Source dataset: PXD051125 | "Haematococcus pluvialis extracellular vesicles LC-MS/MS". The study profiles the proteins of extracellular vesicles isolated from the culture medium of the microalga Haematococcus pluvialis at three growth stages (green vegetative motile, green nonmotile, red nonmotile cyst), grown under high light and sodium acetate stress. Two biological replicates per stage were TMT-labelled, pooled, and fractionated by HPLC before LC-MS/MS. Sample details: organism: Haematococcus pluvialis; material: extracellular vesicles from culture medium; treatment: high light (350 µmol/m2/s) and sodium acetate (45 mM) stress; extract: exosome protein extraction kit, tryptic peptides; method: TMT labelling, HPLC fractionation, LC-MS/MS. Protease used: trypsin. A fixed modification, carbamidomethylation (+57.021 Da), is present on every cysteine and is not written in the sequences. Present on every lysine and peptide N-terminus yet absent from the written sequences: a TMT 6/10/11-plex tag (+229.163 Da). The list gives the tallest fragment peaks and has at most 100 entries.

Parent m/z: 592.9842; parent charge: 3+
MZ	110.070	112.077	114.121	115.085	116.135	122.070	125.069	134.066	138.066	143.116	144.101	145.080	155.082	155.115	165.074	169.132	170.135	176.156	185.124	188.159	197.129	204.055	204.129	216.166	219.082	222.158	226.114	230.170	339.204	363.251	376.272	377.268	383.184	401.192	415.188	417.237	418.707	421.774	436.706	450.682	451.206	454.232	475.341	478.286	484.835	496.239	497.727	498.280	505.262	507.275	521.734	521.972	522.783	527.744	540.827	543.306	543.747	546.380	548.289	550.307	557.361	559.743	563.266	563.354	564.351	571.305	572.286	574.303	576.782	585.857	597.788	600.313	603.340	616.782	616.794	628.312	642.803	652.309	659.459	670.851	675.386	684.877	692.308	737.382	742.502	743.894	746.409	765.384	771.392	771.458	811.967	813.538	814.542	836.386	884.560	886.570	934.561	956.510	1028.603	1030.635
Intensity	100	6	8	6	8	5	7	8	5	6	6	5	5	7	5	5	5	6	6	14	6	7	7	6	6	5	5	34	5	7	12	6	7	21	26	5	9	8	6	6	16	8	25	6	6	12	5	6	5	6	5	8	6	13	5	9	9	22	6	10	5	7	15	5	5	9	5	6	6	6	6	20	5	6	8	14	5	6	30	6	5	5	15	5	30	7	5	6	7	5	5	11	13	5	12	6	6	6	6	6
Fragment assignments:
376.272 y(1)
475.341 y(2)
546.380 y(3)
659.459 y(4)
563.266 b(3)
692.308 b(4)
415.188 b(5)^2
559.743 b(8)^2
742.502 y(5)-64
813.538 y(6)-64
628.312 b(4)-64
642.803 b(10)-18^2
110.070 Imm-H
230.170 whole tag
Top candidate: DAM(ox)EHAAM(ox)LAVK
Confidence in the match: secure
Molecular formula: C70[13C]8H131N17[15N]2O23S2 | Backbone bonds with an ion: 7 of 11 | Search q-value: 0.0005 | Observed mass: 1775.931 Da